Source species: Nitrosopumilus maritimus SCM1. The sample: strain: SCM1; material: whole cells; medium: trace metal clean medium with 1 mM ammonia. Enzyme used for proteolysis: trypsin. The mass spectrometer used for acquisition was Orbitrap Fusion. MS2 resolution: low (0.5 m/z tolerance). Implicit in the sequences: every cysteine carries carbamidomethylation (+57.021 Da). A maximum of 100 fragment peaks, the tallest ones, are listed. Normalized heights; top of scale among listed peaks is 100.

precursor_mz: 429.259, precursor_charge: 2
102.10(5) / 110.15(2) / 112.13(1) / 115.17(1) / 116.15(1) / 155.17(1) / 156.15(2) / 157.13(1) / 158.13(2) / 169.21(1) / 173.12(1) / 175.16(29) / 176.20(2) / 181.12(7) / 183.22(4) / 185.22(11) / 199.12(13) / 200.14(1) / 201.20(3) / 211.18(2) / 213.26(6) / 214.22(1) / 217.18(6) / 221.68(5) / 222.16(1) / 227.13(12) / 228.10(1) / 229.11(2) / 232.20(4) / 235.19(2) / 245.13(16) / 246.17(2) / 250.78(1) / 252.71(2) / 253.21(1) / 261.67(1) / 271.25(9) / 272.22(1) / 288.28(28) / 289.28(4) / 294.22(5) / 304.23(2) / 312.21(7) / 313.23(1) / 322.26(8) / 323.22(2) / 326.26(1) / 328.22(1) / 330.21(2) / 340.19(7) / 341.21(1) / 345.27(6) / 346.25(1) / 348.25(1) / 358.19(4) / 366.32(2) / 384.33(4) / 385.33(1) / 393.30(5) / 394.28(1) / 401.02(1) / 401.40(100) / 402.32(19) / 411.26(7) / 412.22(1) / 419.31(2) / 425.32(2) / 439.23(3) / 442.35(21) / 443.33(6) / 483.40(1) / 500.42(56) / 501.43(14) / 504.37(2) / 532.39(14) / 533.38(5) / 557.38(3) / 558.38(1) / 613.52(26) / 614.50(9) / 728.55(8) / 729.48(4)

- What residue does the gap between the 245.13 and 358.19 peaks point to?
  For a gap of 113.06, the match is leucine or isoleucine (L/I), with residue mass 113.08.

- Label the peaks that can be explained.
  175.16 -> y1, 288.28 -> y2, 401.40 -> y3, 500.42 -> y4, 613.52 -> y5, 728.55 -> y6, 245.13 -> b2, 358.19 -> b3, 158.13 -> y1-NH3, 271.25 -> y2-NH3, 384.33 -> y3-NH3, 227.13 -> b2-H2O, 340.19 -> b3-H2O, 439.23 -> b4-H2O, 102.10 -> a1, 217.18 -> a2, 385.33 -> y3-NH3+i, 402.32 -> y3+i, 501.43 -> y4+i, 614.50 -> y5+i, 729.48 -> y6+i

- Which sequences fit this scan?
  EDLVIIR
Reliability: 99%

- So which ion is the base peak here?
  Ion: y3. m/z: 401.40. Corresponds to the last 3 residues (IIR), charge 1+.

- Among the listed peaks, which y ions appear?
  y1, y2, y3, y4, y5 and y6.

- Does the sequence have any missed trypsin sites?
  No.